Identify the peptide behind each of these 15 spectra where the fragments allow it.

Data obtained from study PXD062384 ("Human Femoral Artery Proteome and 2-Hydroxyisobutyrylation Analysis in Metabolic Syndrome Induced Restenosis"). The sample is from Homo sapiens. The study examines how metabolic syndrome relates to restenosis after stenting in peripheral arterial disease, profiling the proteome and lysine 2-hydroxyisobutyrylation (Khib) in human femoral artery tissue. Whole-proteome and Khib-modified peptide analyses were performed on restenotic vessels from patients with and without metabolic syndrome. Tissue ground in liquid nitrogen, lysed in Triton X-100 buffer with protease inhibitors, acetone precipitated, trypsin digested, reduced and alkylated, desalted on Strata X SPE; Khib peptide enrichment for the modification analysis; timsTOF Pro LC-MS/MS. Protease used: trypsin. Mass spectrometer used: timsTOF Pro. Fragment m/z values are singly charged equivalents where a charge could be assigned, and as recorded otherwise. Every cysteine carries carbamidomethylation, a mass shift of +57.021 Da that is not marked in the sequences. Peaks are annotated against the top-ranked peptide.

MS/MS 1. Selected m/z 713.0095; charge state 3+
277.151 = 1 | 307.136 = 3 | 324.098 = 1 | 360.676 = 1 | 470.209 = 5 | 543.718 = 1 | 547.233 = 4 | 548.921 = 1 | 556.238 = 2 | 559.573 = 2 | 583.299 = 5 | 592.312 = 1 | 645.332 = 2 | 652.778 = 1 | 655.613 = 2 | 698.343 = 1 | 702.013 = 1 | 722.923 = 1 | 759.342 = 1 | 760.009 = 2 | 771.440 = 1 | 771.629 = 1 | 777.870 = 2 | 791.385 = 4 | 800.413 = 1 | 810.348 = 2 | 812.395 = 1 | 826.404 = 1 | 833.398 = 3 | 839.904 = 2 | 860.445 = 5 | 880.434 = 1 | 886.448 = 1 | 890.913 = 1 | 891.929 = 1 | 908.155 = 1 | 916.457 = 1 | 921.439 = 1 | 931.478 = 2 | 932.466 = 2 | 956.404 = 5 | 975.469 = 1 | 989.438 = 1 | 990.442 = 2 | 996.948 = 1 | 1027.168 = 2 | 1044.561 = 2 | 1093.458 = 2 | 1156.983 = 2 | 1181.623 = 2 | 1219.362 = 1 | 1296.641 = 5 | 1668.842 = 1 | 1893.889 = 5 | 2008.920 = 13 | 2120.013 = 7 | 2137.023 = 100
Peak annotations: 470.209 (y3 +YCK); 583.299 (y4 +I); 956.404 (y7 +DEE); 1093.458 (y8 +H); 547.233 (y8^2); 833.398 (y14^2); 890.913 (y15^2 +D); 1893.889 (y16 +L); 2008.920 (y17 +N(deam)); 860.445 (b8); 931.478 (b9 +A); 1044.561 (b10 +I); 1181.623 (b11 +H); 1296.641 (b12 +D); 777.870 (b14^2 +EE); 2137.023 (p)
Matches:
- KN(deam)LDSTTVAIHDEEIYCK (prob. 98%)
Error: +1.0 ppm | Matched intensity: 72% | Cleavages seen: 11 of 17

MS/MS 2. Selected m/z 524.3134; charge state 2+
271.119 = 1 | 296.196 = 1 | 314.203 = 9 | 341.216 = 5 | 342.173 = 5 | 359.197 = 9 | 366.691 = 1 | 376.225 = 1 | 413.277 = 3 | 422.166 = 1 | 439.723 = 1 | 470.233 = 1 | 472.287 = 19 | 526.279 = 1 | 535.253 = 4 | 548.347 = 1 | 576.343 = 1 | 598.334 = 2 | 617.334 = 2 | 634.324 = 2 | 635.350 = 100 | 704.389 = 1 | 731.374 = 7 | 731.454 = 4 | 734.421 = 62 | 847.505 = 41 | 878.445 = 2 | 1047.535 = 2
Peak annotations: 359.197 (y3 +PSR); 472.287 (y4 +I); 635.350 (y5 +Y); 734.421 (y6 +V); 847.505 (y7 +L); 314.203 (b3 +SLL); 413.277 (b4 +V); 576.343 (b5 +Y); 342.173 (y3-17); 617.334 (y5-18); 296.196 (b3-18); 548.347 (a5); 376.225 (LVY internal)
Matches:
- SLLVYIPSR (prob. 99%)
Error: -0.2 ppm | Matched intensity: 88% | Cleavages seen: 5 of 8

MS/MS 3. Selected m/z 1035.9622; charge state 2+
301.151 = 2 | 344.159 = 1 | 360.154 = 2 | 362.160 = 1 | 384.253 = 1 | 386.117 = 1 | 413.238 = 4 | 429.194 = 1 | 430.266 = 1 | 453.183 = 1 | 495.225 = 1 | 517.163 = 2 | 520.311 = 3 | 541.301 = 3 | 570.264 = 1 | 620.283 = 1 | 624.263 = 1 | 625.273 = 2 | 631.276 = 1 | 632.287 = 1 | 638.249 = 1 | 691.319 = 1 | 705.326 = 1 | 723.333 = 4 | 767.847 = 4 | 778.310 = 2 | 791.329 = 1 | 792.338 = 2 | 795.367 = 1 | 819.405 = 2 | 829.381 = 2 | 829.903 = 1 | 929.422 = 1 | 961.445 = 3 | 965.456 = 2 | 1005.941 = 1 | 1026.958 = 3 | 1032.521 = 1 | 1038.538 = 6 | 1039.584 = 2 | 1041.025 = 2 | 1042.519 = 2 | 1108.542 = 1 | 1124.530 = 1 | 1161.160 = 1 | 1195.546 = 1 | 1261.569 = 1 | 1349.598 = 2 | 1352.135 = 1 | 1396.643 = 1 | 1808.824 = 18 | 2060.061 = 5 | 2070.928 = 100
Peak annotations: 791.329 (y6); 961.445 (y8 +AV); 1261.569 (y10 +HY); 631.276 (y10^2); 1808.824 (y15); 360.154 (b3 +FDP); 624.263 (b5 +YT); 723.333 (b6 +V); 705.326 (b6-18); 929.422 (b8-18); 1026.958 (p-18^2)
Matches:
- FDPYTVSHYAVGDEWER (prob. 85%)
- another sequence or form (prob. 15%)
Error: -1.0 ppm | Matched intensity: 17% | Cleavages seen: 7 of 16

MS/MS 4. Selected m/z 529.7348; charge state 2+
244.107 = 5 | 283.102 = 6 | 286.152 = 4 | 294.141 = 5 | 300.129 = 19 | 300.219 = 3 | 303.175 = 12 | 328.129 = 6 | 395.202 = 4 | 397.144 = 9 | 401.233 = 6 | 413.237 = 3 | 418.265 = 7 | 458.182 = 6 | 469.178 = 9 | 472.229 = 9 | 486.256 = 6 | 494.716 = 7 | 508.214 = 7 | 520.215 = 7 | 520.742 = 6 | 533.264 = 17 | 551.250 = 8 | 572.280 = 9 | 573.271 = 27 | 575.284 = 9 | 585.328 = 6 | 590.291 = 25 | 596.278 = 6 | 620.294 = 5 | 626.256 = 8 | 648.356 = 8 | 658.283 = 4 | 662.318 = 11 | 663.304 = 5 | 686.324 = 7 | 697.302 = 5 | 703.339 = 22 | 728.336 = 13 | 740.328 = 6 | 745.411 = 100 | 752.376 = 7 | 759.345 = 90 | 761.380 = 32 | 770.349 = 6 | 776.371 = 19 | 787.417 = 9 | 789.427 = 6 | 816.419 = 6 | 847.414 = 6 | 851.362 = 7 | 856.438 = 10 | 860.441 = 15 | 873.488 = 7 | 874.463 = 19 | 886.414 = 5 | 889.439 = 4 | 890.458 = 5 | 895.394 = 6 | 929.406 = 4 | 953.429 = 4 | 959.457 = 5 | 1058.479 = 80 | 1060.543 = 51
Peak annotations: 303.175 (y2 +QR); 533.264 (y4 +TE); 590.291 (y5 +G); 776.371 (y6 +W); 847.414 (y7 +A); 283.102 (b4); 469.178 (b5 +W); 286.152 (y2-17); 572.280 (y5-18); 573.271 (y5-17); 759.345 (y6-17); 886.414 (y8-18); 472.229 (y9-18^2)
Matches:
- D(-h2o)GGAWGTEQR (prob. 75%)
- another sequence or form (prob. 25%)

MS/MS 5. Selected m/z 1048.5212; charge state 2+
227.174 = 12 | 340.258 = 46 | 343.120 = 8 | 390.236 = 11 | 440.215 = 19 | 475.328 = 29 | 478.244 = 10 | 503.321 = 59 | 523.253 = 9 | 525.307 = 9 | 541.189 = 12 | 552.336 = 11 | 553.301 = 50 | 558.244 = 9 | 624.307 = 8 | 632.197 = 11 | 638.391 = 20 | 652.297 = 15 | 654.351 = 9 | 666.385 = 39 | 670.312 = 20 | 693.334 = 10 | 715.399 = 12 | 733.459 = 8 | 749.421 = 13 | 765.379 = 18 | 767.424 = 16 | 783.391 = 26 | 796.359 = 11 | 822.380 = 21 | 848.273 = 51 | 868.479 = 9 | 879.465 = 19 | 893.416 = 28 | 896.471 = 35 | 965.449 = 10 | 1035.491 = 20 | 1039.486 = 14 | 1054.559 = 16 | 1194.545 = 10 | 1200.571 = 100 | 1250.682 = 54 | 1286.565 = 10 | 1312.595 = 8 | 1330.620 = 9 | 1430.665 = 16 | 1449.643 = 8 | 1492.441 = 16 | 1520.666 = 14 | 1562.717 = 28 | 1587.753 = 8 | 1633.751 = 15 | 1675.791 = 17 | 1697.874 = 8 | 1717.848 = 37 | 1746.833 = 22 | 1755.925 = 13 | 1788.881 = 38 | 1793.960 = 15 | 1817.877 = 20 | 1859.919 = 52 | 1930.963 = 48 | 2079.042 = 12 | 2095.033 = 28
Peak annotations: 1200.571 (y12); 1430.665 (y14 +TE); 227.174 (b2 +II); 340.258 (b3 +L); 503.321 (b4 +Y); 666.385 (b5 +Y); 767.424 (b6 +T); 896.471 (b7 +E); 1717.848 (b15); 1788.881 (b16 +A); 1859.919 (b17 +A); 1930.963 (b18 +A); 1312.595 (y13-17); 749.421 (b6-18); 475.328 (a4); 638.391 (a5); 868.479 (a7); 390.236 (ILY internal); 440.215 (LYY internal); 478.244 (PGSHV internal); 553.301 (ILYY internal)
Matches:
- IILYYTEPGSHVSQEAAAF (prob. 99%)
Error: +0.8 ppm | Matched intensity: 49% | Cleavages seen: 10 of 18

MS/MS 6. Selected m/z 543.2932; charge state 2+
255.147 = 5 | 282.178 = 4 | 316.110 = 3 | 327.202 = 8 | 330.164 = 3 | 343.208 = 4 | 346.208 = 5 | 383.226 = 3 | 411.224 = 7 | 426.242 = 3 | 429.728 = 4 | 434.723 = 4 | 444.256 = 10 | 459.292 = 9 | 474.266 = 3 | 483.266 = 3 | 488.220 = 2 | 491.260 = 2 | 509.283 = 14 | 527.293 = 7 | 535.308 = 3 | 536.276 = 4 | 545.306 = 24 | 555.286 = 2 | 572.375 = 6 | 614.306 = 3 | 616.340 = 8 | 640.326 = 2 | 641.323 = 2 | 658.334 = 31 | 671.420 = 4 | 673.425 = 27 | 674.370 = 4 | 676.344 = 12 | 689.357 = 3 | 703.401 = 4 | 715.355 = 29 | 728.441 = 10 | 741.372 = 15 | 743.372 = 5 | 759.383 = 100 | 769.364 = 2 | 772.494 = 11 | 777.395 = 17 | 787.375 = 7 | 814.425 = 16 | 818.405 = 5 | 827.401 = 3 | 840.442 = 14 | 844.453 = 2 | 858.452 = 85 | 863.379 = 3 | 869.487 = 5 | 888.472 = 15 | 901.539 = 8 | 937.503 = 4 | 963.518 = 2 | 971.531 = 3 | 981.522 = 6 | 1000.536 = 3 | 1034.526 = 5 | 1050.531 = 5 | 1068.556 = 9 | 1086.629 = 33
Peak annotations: no assignments
Matches: no peptide assigned

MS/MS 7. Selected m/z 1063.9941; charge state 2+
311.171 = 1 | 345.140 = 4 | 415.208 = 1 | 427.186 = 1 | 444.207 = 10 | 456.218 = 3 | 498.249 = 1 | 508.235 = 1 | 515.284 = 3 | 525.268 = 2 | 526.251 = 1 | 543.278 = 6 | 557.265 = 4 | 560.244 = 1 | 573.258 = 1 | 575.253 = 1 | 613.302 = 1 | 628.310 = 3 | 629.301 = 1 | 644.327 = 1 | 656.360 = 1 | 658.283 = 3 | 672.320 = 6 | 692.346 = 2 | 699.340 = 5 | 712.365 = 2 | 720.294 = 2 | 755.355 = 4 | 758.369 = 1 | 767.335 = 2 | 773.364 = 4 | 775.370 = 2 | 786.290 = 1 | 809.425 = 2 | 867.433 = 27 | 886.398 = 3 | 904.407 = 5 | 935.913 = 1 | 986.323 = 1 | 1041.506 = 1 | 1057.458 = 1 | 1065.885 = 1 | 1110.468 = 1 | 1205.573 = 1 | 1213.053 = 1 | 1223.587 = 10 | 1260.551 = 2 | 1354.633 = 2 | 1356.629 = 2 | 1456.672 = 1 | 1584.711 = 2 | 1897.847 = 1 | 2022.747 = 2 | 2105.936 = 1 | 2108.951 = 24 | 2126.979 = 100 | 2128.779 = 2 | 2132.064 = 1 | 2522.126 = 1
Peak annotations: 456.218 (y4); 557.265 (y5 +T); 628.310 (y6 +A); 699.340 (y7 +A); 867.433 (y9 +PA); 1223.587 (y12 +CPV); 1354.633 (y13 +M); 1584.711 (y15 +ET); 345.140 (b3 +SQE); 444.207 (b4 +V); 543.278 (b5 +V); 672.320 (b6 +E); 773.364 (b7 +T); 904.407 (b8 +M); 1260.551 (b11 +CPV); 1205.573 (y12-18); 427.186 (b4-17); 525.268 (b5-18); 526.251 (b5-17); 755.355 (b7-18); 886.398 (b8-18); 515.284 (a5); 644.327 (a6); 2126.979 (p); 311.171 (PAAA internal)
Matches:
- SQEVVETMCPVPAAATSNVH (prob. 99%)
Error: -1.7 ppm | Matched intensity: 74% | Cleavages seen: 11 of 19

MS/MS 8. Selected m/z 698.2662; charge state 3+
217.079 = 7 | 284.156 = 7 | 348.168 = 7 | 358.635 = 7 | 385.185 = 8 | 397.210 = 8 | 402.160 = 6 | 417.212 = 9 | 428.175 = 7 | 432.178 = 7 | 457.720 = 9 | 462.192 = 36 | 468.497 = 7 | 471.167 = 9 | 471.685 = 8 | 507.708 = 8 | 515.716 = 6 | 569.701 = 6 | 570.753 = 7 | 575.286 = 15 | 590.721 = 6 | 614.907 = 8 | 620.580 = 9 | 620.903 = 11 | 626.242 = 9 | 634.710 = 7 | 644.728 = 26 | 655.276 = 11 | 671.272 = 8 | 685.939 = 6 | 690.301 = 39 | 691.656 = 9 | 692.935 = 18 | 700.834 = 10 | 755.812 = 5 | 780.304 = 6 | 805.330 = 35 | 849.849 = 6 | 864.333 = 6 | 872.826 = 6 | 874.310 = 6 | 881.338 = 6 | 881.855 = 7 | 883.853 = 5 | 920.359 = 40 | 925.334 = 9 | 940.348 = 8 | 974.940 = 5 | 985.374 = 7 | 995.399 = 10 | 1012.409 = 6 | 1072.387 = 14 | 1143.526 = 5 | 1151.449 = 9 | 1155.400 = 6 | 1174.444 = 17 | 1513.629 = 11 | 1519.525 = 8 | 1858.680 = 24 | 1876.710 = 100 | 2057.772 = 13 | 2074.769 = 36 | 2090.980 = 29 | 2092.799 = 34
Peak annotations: 462.192 (y4); 575.286 (y5 +I); 690.301 (y6 +D); 805.330 (y7 +D); 920.359 (y8 +D); 1151.449 (y10 +AC); 881.338 (y16^2); 1876.710 (y17 +D); 626.242 (y17^3); 217.079 (b2 +DT); 471.685 (b9^2); 644.728 (b12^2 +ACD); 872.826 (y16-17^2); 1858.680 (y17-18); 925.334 (b9-17); 995.399 (b10-18); 1155.400 (b11-18)
Matches:
- DTDQD(-h2o)GRGDACDDDIDGDR (prob. 20%)
- DTDQDGRGD(-h2o)ACDDDIDGDR (prob. 20%)
- another sequence or form (prob. 60%)
The doubt is over which residue is modified.

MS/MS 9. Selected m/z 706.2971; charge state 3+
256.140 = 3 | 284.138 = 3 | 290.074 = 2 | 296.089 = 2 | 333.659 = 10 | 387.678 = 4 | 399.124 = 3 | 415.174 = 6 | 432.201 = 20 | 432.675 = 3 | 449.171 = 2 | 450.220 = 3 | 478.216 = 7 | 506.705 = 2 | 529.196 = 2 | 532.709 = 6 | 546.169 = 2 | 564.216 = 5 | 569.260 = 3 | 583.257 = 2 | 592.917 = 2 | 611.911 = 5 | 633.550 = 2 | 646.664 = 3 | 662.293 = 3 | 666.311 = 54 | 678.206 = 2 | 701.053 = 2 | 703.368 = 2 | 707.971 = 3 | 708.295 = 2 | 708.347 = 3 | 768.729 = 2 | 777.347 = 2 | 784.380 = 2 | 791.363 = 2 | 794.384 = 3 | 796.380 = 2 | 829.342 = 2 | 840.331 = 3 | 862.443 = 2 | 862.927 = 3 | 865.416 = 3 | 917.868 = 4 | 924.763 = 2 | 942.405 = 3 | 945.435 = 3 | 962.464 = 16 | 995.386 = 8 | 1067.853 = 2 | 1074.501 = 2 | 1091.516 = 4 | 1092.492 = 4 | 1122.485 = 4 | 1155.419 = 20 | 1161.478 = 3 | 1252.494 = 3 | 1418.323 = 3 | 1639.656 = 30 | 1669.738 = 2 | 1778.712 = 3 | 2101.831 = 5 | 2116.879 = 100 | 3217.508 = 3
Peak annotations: 432.201 (y3 +PCR); 569.260 (y4 +H); 666.311 (y5 +P); 333.659 (y5^2); 794.384 (y6 +Q); 865.416 (y7 +A); 962.464 (y8 +P); 1122.485 (y9 +C); 1639.656 (y13); 284.138 (b2 +(+26)-AW); 478.216 (b4 +GH); 432.675 (b7^2 +PCE); 995.386 (b8 +M); 1155.419 (b9 +C); 415.174 (y3-17); 777.347 (y6-17); 945.435 (y8-17); 256.140 (a2); 450.220 (a4); 2116.879 (p); 678.206 (PCEMC internal)
Matches:
- (+26)-AWGHPCEMCPAQPHPCR (prob. 85%)
- another sequence or form (prob. 15%)
Error: +2.2 ppm | Matched intensity: 72% | Cleavages seen: 10 of 16

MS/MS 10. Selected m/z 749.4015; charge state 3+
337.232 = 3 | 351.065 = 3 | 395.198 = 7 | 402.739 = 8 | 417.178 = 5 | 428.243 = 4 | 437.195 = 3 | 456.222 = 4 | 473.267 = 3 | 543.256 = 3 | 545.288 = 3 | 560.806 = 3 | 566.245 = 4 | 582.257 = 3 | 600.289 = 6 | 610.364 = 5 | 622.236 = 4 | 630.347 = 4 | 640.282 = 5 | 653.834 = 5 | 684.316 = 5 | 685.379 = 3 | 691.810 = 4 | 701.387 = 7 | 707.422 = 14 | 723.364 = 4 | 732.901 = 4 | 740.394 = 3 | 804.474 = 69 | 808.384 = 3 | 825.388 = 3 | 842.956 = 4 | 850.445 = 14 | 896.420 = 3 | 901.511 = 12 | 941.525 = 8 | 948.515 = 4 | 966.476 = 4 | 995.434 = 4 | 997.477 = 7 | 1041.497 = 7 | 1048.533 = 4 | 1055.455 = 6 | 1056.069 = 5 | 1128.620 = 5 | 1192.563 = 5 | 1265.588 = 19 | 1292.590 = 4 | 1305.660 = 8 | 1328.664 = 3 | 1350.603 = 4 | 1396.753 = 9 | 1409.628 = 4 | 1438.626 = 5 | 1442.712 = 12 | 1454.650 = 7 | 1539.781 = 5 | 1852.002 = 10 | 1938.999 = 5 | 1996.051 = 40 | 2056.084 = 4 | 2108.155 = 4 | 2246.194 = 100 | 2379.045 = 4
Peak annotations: 610.364 (y6); 707.422 (y7 +P); 804.474 (y8 +P); 402.739 (y8^2); 941.525 (y9 +H); 1396.753 (y14); 1852.002 (y19); 1938.999 (y20 +S); 1996.051 (y21 +G); 395.198 (b4); 850.445 (b9); 1192.563 (b13); 1305.660 (b14 +L); 1442.712 (b15 +H); 1539.781 (b16 +P); 545.288 (b6-18); 2246.194 (p)
Matches:
- HLGSPATSVPGMGLHPPGPPLAR (prob. 90%)
Error: +1.6 ppm | Matched intensity: 59% | Cleavages seen: 9 of 22

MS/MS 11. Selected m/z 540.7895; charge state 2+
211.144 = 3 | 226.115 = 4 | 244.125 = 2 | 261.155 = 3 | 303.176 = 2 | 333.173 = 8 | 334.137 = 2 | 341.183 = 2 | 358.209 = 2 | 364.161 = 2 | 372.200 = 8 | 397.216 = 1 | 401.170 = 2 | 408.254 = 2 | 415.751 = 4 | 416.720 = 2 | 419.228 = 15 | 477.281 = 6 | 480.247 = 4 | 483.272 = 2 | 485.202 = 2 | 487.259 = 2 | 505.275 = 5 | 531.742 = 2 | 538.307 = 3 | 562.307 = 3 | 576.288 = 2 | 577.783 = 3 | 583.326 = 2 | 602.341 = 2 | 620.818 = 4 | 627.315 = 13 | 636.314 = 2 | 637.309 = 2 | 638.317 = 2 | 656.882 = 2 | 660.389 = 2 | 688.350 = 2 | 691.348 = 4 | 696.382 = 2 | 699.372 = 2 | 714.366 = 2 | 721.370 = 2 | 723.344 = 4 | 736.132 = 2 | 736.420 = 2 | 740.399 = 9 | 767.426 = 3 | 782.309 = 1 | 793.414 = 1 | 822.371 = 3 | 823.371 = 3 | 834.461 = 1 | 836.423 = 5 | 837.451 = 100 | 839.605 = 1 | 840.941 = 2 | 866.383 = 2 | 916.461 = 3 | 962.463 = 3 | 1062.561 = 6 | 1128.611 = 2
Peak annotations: no assignments
Matches: unidentified

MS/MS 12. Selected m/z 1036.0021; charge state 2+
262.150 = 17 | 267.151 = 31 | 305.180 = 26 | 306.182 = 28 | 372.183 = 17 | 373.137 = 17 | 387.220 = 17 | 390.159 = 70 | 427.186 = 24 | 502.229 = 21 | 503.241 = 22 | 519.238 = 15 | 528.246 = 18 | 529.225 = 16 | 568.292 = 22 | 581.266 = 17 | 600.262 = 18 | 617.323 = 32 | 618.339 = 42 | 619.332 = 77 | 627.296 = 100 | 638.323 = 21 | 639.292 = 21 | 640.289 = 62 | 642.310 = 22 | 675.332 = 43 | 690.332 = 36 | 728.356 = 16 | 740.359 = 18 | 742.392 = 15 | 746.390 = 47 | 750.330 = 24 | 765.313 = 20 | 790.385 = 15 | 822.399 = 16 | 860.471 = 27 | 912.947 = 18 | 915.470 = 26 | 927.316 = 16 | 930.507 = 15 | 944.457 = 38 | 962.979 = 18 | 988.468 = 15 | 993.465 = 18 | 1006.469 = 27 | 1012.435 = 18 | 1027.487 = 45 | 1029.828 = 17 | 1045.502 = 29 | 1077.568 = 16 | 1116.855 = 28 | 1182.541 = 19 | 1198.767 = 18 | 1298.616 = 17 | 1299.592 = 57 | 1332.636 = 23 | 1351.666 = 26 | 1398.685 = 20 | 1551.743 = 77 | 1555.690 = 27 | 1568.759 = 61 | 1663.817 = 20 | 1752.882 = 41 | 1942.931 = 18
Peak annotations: 390.159 (y4); 503.241 (y5 +L); 675.332 (y7 +TA); 627.296 (b6); 1568.759 (b15); 1752.882 (b17 +LA); 962.979 (b19^2 +GD); 373.137 (y4-17); 640.289 (b12-18^2); 690.332 (b13-17^2); 740.359 (b14-18^2); 1551.743 (b15-17); 1663.817 (b16-18); 1027.487 (p-17^2)
Matches:
- FGGEHVPNSPFQVTALAGDQ (prob. 55%)
- another sequence or form (prob. 45%)

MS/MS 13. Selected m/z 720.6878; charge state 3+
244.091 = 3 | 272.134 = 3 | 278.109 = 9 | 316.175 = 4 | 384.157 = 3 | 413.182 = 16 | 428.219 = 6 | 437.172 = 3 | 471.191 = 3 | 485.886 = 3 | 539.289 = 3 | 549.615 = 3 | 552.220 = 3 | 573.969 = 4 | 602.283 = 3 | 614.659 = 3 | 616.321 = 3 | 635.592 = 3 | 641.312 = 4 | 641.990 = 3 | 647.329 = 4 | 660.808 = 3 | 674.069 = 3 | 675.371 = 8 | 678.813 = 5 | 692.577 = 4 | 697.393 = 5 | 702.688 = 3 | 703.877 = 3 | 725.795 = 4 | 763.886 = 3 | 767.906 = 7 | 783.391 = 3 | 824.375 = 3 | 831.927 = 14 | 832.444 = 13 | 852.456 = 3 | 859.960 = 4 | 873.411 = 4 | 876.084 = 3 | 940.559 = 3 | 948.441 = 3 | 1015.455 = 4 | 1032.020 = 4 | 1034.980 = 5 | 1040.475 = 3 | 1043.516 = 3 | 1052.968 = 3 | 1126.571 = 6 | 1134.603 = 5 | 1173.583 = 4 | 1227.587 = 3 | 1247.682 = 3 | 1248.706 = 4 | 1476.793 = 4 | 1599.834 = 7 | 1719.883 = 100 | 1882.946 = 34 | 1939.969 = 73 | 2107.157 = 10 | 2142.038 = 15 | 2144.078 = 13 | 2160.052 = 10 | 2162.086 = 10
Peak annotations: no assignments
Matches: unidentified

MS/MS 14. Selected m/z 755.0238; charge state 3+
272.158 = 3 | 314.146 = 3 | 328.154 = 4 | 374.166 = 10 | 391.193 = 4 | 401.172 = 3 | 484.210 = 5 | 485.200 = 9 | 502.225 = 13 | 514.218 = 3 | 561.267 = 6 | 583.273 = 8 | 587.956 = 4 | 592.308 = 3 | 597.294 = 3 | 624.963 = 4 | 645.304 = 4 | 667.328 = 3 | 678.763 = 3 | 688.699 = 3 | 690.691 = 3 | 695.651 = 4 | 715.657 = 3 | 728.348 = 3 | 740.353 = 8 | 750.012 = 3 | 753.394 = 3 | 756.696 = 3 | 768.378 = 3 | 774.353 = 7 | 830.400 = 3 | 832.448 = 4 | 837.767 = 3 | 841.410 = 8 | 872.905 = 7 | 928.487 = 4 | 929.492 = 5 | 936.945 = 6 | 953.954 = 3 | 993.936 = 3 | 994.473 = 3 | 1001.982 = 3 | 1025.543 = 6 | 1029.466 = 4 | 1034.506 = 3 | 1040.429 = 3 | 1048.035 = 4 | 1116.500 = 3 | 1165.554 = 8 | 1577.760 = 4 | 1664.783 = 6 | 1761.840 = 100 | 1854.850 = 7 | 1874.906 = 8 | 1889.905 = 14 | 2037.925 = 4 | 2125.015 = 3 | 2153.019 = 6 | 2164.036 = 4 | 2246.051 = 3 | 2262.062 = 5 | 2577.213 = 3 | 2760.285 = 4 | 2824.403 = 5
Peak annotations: 645.304 (y5); 774.353 (y6 +E); 1034.506 (y8 +IF); 1165.554 (y9 +M); 583.273 (y9^2); 1577.760 (y13); 1664.783 (y14 +S); 1761.840 (y15 +P); 1889.905 (y16 +Q); 374.166 (b4); 502.225 (b5 +Q); 872.905 (y15-17^2); 936.945 (y16-17^2); 1029.466 (y18-17^2); 484.210 (b5-18); 485.200 (b5-17); 314.146 (GQQ internal)
Matches:
- TSGQQPSVGQQMIFEEHGFR (prob. 90%)
Error: +0.4 ppm | Matched intensity: 53% | Cleavages seen: 8 of 19

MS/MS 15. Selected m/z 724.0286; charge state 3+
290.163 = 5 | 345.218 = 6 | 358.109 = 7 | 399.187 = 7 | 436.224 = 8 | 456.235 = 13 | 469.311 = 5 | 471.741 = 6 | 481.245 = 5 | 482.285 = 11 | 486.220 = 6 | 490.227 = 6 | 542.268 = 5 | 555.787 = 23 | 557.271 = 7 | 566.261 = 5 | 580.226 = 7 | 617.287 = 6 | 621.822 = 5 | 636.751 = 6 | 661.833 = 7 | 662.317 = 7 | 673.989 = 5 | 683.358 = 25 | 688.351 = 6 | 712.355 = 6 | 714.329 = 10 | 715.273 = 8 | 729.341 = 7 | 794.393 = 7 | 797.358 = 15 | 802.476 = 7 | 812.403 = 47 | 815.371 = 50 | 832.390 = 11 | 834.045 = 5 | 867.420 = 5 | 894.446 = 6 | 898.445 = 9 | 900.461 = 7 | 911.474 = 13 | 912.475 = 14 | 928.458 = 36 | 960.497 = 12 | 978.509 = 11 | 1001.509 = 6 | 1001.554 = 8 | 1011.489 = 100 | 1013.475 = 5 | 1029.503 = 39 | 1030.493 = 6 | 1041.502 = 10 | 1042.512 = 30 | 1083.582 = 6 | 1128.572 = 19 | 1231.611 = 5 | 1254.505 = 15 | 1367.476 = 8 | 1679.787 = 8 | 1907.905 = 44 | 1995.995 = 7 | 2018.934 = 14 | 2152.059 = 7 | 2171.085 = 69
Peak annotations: 482.285 (y4); 683.358 (y6 +NS); 812.403 (y7 +E); 911.474 (y8 +V); 456.235 (y8^2); 1042.512 (y9 +M); 621.822 (y11^2 +TV); 714.329 (b6); 815.371 (b7 +T); 928.458 (b8 +I); 1029.503 (b9 +T); 1128.572 (b10 +V); 1995.995 (b18); 794.393 (y7-18); 894.446 (y8-17); 797.358 (b7-18); 399.187 (b7-18^2); 1011.489 (b9-18); 555.787 (b10-18^2); 900.461 (a8); 1001.509 (a9); 912.475 (y8+i)
Matches:
- (+26)-MRPSTDTITVMVENSHGLR (prob. 55%)
- another sequence or form (prob. 45%)